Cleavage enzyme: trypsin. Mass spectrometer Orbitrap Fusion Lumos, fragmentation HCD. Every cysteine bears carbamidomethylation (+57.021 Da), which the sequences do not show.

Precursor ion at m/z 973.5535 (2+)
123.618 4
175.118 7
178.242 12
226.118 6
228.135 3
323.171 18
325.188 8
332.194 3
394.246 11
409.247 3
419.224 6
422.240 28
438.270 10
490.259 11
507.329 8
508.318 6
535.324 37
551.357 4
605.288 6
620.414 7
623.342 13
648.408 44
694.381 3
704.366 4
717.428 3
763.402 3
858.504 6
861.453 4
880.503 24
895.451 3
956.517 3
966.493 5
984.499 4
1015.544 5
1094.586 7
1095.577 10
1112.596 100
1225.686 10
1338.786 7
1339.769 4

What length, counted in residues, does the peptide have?
19 residues long.

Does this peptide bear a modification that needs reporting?
Nope.

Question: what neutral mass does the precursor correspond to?
With 1.00728 as the proton mass, (m/z − 1.00728) × 2 = 1945.092 Da.

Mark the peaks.
ion	m/z
y11	1112.60
int(PPQVLI)	648.41
int(PPQVL)	535.32
int(VPPQ)	422.24
y17^2+	880.50
int(PPQ)	323.17
int(PPTIVD)	623.34
y5	490.26
y12	1225.69
int(PQVL)	438.27
y11-NH3	1095.58
int(PQV)	325.19
y13	1338.79
y11-H2O	1094.59
int(PQ)	226.12
y6	605.29
y4	419.22
y10	1015.54
int(PQVLI)	551.36
y7	704.37
int(QV)	228.14
y3	332.19
int(IPPT)	409.25

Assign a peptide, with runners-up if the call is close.
  SVPPQVLIPPTIVDASNAK, 0.99